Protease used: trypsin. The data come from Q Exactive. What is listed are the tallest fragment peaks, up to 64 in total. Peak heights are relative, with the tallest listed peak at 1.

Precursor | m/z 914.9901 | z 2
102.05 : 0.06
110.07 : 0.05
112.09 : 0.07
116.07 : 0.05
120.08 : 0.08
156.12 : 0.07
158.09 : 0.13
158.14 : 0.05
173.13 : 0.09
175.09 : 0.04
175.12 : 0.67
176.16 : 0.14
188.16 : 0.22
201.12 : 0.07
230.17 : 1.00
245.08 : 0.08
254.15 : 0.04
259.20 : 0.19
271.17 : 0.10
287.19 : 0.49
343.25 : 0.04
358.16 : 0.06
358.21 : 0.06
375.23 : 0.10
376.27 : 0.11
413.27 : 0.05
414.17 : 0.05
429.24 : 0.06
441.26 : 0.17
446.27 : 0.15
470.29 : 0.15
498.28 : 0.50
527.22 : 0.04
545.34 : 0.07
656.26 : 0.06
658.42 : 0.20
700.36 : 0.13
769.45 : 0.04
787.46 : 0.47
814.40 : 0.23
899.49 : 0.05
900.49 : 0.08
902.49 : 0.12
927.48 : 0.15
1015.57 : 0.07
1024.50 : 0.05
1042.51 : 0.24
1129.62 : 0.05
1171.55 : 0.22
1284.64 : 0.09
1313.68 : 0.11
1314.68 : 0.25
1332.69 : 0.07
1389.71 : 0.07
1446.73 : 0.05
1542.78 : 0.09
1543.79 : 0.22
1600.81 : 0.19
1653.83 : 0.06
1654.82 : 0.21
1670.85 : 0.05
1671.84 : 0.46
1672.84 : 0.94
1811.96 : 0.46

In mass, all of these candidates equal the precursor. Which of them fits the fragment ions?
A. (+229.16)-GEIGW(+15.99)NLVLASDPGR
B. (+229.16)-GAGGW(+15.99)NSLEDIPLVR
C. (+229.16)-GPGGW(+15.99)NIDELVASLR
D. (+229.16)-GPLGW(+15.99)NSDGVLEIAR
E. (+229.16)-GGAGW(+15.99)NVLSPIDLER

(+229.16)-GPGGW(+15.99)NIDELVASLR, candidate C.

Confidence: 90%
Peak annotations:
175.12	y1
375.23	y3
446.27	y4
545.34	y5
658.42	y6
787.46	y7
902.49	y8
1015.57	y9
1129.62	y10
1542.78	y14
287.19	b1
441.26	b3
498.28	b4
700.36	b5
814.40	b6
927.48	b7
1042.51	b8
1171.55	b9
1284.64	b10
158.09	y1-NH3
271.17	y2-NH3
358.21	y3-NH3
429.24	y4-NH3
769.45	y7-H2O
1313.68	y11-H2O
1024.50	b8-H2O
259.20	a1
413.27	a3
470.29	a4
899.49	a7
173.13	internal SL-CO
201.12	internal SL
245.08	internal DE
358.16	internal IDE
414.17	internal PGGW(+15.99)
102.05	immonium E
112.09	immonium R-NH3
230.17	intact tag